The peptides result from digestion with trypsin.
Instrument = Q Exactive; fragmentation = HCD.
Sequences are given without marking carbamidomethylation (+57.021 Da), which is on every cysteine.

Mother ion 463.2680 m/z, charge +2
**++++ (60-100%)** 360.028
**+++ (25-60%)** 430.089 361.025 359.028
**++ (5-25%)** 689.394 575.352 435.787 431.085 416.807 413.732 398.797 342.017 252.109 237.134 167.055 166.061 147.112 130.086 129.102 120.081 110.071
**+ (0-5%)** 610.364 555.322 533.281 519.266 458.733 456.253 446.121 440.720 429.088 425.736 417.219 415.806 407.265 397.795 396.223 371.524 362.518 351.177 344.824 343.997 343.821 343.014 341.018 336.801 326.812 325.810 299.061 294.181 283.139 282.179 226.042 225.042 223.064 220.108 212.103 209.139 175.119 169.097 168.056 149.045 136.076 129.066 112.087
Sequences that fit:
1) VHNPALFK (prob. 0.99)
Modifications: none | Elemental formula: C44H68N12O10 | Monoisotopic mass: 924.5181 Da | Error: +3.6 ppm | Explained intensity: 19% | Residues the ladder does not order: P4-A5
Peak identities:
147.112	y1
294.181	y2
407.265	y3
575.352	y5
689.394	y6
413.732	y7^2+
237.134	b2
351.177	b3
519.266	b5
129.102	y1-18
130.086	y1-17
209.139	a2
110.071	H immonium
120.081	F immonium